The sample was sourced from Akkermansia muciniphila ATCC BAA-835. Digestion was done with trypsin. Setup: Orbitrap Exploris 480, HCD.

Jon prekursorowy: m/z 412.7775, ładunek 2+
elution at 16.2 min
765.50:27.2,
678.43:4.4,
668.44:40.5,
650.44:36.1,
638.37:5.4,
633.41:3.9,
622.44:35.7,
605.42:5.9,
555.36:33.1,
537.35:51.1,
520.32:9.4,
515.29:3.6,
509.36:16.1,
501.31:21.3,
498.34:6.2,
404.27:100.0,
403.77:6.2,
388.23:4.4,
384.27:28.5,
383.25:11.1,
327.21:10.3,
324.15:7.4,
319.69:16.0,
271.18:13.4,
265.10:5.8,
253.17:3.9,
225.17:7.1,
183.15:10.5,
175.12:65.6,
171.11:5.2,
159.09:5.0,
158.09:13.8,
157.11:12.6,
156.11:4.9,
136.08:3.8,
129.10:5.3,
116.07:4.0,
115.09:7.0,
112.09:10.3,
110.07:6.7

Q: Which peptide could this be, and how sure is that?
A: RLGPILR
Certainty: secure, 99%

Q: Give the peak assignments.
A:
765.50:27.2 ?,
678.43:4.4 ?,
668.44:40.5 y6,
650.44:36.1 b6,
638.37:5.4 ?,
633.41:3.9 b6-17,
622.44:35.7 a6,
605.42:5.9 ?,
555.36:33.1 y5,
537.35:51.1 b5,
520.32:9.4 b5-17,
515.29:3.6 ?,
509.36:16.1 a5,
501.31:21.3 ?,
498.34:6.2 y4,
404.27:100.0 p-17^2+,
403.77:6.2 p-18^2+,
388.23:4.4 ?,
384.27:28.5 ?,
383.25:11.1 ?,
327.21:10.3 b3,
324.15:7.4 ?,
319.69:16.0 ?,
271.18:13.4 y2-17,
265.10:5.8 ?,
253.17:3.9 b2-17,
225.17:7.1 ?,
183.15:10.5 ?,
175.12:65.6 y1,
171.11:5.2 internal LG,
159.09:5.0 ?,
158.09:13.8 y1-17,
157.11:12.6 y1-18,
156.11:4.9 ?,
136.08:3.8 ?,
129.10:5.3 ?,
116.07:4.0 ?,
115.09:7.0 ?,
112.09:10.3 immonium R-17,
110.07:6.7 ?

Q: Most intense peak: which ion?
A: mz=404.27; ion=p-17^2+; description=the whole peptide after loss of ammonia